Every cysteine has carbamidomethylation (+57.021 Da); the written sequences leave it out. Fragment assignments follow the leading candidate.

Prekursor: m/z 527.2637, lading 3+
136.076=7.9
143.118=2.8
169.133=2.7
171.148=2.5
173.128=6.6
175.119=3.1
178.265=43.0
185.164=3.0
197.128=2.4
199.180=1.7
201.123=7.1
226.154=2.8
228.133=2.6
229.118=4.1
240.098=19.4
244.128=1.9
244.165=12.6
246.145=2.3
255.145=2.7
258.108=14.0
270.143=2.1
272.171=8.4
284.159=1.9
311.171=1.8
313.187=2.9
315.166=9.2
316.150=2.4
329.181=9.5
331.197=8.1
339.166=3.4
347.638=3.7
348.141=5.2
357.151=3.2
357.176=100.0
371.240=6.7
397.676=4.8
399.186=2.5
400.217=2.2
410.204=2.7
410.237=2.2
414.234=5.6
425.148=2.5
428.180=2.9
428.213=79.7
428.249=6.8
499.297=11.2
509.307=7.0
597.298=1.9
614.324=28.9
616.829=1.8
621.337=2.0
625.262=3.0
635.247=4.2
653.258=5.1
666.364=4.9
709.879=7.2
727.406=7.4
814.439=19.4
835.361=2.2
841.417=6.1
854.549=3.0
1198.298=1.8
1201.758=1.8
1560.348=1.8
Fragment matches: y1 175.119; y2 272.171; y3 371.240; y4 499.297; y5 614.324; y6 727.406; y7 814.439; b2 229.118; b5 653.258; y2-NH3 255.145; y5-NH3 597.298; b5-H2O 635.247; b7-H2O 835.361; a2 201.123; a5 625.262; internal SID 316.150; internal IDQ 357.176; internal CTY 425.148; imm. Y 136.076
Leading candidate: VECTYISIDQVPR
Probability correct: 0.99
Formula: C68H110N18O23S; Theoretical neutral mass: 1578.7712 Da; Intensity explained: 42%; Bond coverage: 9 of 12; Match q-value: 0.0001; Residues the ladder does not order: V1-E2, C3-Y5

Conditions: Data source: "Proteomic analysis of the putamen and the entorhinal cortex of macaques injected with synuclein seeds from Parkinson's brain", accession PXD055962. Recorded for this sample: organism: Papio (baboon). Enzyme used for proteolysis: trypsin. The fragmentation method was HCD, and the measurements were made on Orbitrap Fusion Lumos.